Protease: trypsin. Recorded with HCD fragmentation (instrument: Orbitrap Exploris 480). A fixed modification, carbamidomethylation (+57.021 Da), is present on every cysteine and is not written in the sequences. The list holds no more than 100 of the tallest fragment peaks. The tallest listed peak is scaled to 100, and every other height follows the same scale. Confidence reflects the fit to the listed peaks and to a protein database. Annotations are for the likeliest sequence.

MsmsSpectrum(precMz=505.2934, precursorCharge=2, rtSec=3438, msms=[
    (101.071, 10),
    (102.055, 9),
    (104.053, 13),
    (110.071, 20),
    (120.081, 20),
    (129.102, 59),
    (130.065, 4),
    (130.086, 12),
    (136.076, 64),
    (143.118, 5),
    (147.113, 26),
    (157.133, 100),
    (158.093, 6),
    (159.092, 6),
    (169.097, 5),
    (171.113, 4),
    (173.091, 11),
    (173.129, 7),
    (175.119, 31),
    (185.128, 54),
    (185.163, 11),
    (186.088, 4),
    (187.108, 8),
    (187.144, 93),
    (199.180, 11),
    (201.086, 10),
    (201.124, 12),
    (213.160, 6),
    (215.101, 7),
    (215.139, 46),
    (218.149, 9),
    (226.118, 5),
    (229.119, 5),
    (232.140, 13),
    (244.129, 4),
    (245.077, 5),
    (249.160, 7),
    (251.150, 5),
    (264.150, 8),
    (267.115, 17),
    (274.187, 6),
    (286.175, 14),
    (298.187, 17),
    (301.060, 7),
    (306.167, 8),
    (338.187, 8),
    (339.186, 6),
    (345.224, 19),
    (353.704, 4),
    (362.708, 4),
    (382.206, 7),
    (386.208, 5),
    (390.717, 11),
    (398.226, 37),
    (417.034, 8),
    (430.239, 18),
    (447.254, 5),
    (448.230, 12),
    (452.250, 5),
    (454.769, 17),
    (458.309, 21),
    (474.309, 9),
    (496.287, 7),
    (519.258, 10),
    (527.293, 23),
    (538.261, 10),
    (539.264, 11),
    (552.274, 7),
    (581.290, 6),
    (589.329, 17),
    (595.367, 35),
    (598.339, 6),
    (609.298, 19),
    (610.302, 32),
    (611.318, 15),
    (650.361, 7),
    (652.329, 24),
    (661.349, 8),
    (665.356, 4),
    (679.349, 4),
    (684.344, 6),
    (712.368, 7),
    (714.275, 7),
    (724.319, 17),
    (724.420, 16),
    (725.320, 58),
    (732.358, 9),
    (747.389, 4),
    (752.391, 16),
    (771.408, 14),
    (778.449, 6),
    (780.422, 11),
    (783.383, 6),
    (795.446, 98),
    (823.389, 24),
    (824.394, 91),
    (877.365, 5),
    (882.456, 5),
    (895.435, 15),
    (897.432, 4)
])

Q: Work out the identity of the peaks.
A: 175.119 (y1+ +R), 232.140 (y2+ +G), 345.224 (y3+ +L), 458.309 (y4+ +I), 595.367 (y5+ +H), 298.187 (y5++), 362.708 (y6++ +E), 795.446 (y7+ +A), 398.226 (y7++), 454.769 (y8++ +L), 215.139 (b2+ +TL), 286.175 (b3+ +A), 552.274 (b5+ +EH), 665.356 (b6+ +I), 778.449 (b7+ +L), 158.093 (y1-NH3+), 353.704 (y6-H2O++), 187.144 (a2+), 496.287 (precursor-H2O++), 102.055 (imm(E)), 110.071 (imm(H))

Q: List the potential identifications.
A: TLAEHILGR
Confidence: confident

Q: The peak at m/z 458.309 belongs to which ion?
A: The signal at m/z 458.309 corresponds to y4+, namely the last 4 residues (ILGR), charge 1+.

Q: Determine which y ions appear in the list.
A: y1, y2, y3, y4, y5, y6, y7 and y8.